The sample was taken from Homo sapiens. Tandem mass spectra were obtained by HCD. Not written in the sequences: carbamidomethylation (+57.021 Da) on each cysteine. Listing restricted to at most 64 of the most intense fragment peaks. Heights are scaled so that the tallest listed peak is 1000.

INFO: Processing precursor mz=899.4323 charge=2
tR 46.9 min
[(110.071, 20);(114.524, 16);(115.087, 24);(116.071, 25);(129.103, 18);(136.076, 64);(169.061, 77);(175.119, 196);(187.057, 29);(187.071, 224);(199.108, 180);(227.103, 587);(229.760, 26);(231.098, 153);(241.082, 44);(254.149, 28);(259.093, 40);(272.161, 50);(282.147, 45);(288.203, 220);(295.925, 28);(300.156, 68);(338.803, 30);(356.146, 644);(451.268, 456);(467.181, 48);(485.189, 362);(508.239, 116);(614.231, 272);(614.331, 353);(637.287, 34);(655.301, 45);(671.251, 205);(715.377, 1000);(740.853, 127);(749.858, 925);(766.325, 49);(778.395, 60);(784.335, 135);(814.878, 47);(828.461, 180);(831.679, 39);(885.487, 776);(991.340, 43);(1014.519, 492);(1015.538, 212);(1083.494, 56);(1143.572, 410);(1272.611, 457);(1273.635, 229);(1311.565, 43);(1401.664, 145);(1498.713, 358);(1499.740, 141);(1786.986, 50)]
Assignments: 175.119 y1 +R, 288.203 y2 +I, 451.268 y3 +Y, 614.331 y4 +Y, 715.377 y5 +T, 828.461 y6 +I, 885.487 y7 +G, 1014.519 y8 +E, 1143.572 y9 +E, 1272.611 y10 +E, 1401.664 y11 +E, 1498.713 y12 +P, 749.858 y12++, 187.071 b2 +EG, 300.156 b3 +L, 655.301 b6 +PEE, 784.335 b7 +E, 1083.494 b10 +EGI, 740.853 y12-H2O++, 169.061 b2-H2O, 282.147 b3-H2O, 508.239 b5-H2O, 637.287 b6-H2O, 766.325 b7-H2O, 272.161 a3, 199.108 PE-CO internal, 227.103 PE internal, 231.098 EE-CO internal, 241.082 EE-H2O internal, 259.093 EE internal, 356.146 PEE internal, 485.189 PEEE internal, 614.231 PEEEE internal, 671.251 PEEEEG internal, 136.076 immonium Y
Leading candidate: EGLPEEEEGITYYIR
ID confidence: confident
Mods: none
Formula: C80H120N18O29
Error: +1.8 ppm
Share of listed intensity explained: 89%
Bonds covered: 13 of 14